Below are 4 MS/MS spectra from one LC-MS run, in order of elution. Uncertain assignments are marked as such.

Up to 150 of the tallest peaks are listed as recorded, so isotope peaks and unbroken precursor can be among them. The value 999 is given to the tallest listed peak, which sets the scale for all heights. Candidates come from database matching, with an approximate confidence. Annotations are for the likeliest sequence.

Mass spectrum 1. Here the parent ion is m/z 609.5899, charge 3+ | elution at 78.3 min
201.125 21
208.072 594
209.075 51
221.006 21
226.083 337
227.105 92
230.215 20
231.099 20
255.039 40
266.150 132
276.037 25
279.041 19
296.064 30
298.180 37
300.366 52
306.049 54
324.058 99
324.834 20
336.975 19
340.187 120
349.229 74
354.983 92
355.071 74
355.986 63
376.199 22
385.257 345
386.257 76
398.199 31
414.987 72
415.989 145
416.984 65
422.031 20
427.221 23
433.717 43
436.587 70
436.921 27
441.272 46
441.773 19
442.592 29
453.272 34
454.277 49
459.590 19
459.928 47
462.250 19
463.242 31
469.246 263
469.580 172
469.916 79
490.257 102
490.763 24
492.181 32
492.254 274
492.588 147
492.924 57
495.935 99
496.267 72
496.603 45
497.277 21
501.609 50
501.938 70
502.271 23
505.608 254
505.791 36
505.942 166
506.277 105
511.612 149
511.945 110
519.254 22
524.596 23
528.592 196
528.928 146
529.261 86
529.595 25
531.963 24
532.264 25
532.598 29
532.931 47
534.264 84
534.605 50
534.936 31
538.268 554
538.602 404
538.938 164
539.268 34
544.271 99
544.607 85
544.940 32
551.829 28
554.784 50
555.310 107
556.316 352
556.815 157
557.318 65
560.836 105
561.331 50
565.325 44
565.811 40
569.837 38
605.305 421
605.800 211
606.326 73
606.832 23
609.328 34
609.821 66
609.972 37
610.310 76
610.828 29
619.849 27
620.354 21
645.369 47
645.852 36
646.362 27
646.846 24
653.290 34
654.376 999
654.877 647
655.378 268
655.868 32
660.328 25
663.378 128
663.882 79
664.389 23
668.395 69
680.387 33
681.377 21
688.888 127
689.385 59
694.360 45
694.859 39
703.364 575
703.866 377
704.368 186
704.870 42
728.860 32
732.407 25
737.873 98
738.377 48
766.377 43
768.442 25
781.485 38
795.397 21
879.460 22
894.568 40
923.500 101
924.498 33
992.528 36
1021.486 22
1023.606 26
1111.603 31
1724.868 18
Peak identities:
y3 385.257
y6 795.397
y6 2+ 398.199
y7 2+ 433.717
y8 2+ 490.257
y9 2+ 554.784
y10 2+ 605.305
y12 2+ 703.364
y12 3+ 469.246
b2 255.039
b3 422.031
y4-H3PO4 454.277
y7-H3PO4 768.442
y8-H3PO4 2+ 441.272
y9-H3PO4 2+ 505.791
y10-H3PO4 2+ 556.316
y12-H3PO4 2+ 654.376
y12-H2O 2+ 694.360
y13-H3PO4 2+ 737.873
b3-H3PO4 324.058
int PVTE 427.221
y3 13C 386.257
y8-H3PO4 2+ 13C 441.773
y12 3+ 13C 469.580
y12 3+ 13C2 469.916
y8 2+ 13C 490.763
y10-H3PO4 2+ 13C 556.815
y10-H3PO4 2+ 13C2 557.318
y12-H3PO4 2+ 13C 654.877
y12-H3PO4 2+ 13C2 655.378
y12-H2O 2+ 13C 694.859
y12 2+ 13C 703.866
y12 2+ 13C2 704.368
y12 2+ 13C3 704.870
y13-H3PO4 2+ 13C 738.377
Proposed sequence: S[Phospho]SS[Phospho]PVTELASRS[Phospho]PIR
Estimated confidence: about even
Lower-ranked matches: SS[Phospho]S[Phospho]PVTELASRS[Phospho]PIR (less likely)

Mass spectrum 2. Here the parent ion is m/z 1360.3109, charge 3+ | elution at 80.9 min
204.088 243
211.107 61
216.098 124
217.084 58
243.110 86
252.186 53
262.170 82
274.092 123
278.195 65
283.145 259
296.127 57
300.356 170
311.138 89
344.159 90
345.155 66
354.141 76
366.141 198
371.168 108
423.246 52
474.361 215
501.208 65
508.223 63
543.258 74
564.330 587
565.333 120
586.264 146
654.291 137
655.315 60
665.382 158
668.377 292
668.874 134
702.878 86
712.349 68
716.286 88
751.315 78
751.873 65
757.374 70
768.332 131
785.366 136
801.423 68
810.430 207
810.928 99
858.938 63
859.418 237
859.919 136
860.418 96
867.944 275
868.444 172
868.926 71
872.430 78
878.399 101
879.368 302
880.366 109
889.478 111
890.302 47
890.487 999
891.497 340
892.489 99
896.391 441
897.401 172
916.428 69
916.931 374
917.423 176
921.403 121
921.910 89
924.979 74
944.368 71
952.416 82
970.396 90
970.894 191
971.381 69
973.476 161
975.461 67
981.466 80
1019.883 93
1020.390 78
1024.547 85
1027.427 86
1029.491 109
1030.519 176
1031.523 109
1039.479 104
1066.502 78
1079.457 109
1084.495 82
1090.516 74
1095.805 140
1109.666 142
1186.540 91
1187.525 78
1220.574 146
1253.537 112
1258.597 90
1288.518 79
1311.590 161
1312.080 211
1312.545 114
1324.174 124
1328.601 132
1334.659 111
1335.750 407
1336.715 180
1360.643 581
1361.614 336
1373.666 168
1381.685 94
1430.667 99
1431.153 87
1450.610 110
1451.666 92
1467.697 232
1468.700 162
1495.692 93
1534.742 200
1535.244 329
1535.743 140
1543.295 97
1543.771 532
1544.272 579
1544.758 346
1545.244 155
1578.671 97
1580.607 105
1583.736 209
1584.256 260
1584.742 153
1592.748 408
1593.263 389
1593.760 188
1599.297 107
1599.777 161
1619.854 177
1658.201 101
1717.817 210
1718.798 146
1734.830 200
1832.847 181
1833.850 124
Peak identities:
y2 252.186
y5 564.330
y6 665.382
y8 890.487
y12 1335.750
y12 2+ 668.377
y13 2+ 751.873
y15 1717.817
y15 2+ 859.418
y16 2+ 916.428
y28 2+ 1543.771
b2 311.138
b5 654.291
b6 768.332
b7 896.391
b10 1220.574
y13-H3PO4 2+ 702.878
y15-H3PO4 1619.854
y15-H3PO4 2+ 810.430
y28-H2O 2+ 1534.742
y29-H3PO4 2+ 1543.295
y29-NH3 2+ 1583.736
y33-NH3 2+ 1832.847
b4-H2O 508.223
b6-NH3 751.315
b7-NH3 879.368
a2 283.145
int SQ 216.098
int DT 217.084
int QN 243.110
int SQQ 344.159
int QQN 371.168
y5 13C 565.333
y12 2+ 13C 668.874
y15-H3PO4 2+ 13C 810.928
y15 2+ 13C 859.919
y15 2+ 13C2 860.418
b7-NH3 13C 880.366
y8 13C 891.497
b7 13C 897.401
y28-H2O 2+ 13C 1535.244
y28-H2O 2+ 13C2 1535.743
y28 2+ 13C 1544.272
Proposed sequence: FYSQQNQPNLDTQSGPESLLNSQS[Phospho]PESK[Label:2H(4)]PQTPSQTK[Label:2H(4)]
Estimated confidence: more likely than not
Lower-ranked matches: FYSQQNQPNLDTQSGPESLLNS[Phospho]QSPESK[Label:2H(4)]PQTPSQTK[Label:2H(4)] (less likely)

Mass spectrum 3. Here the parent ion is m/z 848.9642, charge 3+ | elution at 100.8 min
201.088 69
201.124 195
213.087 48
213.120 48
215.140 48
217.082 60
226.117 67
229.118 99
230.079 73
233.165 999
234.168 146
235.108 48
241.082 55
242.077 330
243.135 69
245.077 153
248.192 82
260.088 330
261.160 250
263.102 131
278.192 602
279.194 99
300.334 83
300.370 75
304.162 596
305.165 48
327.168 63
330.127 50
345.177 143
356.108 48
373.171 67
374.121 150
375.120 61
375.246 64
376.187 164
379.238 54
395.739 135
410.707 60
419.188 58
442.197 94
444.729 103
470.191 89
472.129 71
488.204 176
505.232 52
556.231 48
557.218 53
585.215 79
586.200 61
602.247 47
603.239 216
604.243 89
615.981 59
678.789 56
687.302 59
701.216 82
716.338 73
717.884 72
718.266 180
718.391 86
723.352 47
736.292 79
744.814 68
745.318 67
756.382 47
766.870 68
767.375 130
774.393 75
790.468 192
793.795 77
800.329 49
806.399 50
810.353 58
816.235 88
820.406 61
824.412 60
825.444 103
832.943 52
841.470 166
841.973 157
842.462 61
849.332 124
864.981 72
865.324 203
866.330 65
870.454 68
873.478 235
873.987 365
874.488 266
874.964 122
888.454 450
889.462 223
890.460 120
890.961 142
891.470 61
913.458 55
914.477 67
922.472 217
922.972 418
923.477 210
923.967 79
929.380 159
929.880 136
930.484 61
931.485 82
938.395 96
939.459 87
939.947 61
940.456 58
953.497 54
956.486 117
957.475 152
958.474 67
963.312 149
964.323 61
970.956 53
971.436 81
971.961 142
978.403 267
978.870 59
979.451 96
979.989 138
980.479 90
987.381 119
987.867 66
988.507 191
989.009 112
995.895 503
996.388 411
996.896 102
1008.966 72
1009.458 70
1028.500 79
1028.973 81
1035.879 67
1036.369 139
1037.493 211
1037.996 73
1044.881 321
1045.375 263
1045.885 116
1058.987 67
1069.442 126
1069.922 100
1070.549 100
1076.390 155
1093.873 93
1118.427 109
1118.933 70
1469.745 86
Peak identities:
y2 304.162
y3 419.188
y5 701.216
y6 816.235
y7 963.312
y8 1076.390
b2 261.160
b3 376.187
b4 505.232
b13 2+ 865.324
y4-H3PO4 488.204
y5-H3PO4 603.239
y6-H3PO4 718.266
y8-H3PO4 978.403
y16-H3PO4 2+ 1036.369
y17-H3PO4 2+ 1093.873
a2 233.165
int DEE-H2O 356.108
int DEE 374.121
a2 13C 234.168
y2 13C 305.165
y5-H3PO4 13C 604.243
y7 13C 964.323
Proposed sequence: LFDEEEDS[Phospho]S[Phospho]EKLFDDS[Phospho]DER
Estimated confidence: highly likely

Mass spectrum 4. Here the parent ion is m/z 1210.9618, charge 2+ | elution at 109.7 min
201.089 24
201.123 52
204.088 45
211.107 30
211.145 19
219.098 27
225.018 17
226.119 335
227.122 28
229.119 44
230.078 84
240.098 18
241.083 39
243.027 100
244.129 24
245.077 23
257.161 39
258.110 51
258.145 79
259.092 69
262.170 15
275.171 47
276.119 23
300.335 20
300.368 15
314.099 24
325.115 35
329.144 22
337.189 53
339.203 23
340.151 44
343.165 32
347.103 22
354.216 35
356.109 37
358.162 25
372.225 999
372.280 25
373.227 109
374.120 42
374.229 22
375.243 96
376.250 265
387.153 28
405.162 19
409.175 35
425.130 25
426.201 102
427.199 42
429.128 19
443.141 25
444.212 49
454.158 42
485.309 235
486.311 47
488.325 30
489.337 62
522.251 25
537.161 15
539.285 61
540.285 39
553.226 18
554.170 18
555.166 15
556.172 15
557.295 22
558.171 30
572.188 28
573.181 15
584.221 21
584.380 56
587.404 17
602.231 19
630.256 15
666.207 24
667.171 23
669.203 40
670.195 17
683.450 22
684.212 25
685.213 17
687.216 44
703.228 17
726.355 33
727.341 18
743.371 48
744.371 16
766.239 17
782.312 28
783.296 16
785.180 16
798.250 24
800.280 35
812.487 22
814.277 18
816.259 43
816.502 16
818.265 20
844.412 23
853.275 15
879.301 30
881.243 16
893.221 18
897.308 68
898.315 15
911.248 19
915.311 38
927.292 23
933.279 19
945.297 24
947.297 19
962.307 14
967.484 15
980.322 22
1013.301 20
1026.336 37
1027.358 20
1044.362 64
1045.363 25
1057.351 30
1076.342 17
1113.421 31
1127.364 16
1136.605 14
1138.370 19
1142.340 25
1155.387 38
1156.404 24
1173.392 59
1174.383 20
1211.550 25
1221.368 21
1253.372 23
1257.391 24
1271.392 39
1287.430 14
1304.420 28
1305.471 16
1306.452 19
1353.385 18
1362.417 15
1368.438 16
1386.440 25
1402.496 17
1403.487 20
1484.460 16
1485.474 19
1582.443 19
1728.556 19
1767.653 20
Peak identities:
y2 219.098
y3 276.119
y4 405.162
b2 230.078
b3 343.165
b4 444.212
b5 557.295
b6 743.371
b7 844.412
y2-H2O 201.089
y3-H2O 258.110
y4-H2O 387.153
b4-H2O 426.201
b5-H2O 539.285
b6-NH3 726.355
b5-H2O 13C 540.285
b6 13C 744.371
Proposed sequence: DNLTLWTSDS[Phospho]AGEEC[Carbamidomethyl]DAAEGAE
Estimated confidence: more likely than not
Lower-ranked matches: DNLTLWTS[Phospho]DSAGEEC[Carbamidomethyl]DAAEGAE (less likely)

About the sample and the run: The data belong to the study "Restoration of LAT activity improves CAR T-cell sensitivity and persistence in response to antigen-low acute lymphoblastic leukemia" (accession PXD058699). Sample from Homo sapiens. The sample: strain: Jurkat (CD22BBz CAR clone) co-incubated with NALM6; material: cells; time: 15 min co-incubation; extract: phosphopeptides (TiO2 and Fe-NTA enrichment); fraction: high pH fraction 6. Proteins were subjected to digestion with trypsin. Run on Q Exactive HF-X, fragmented with HCD.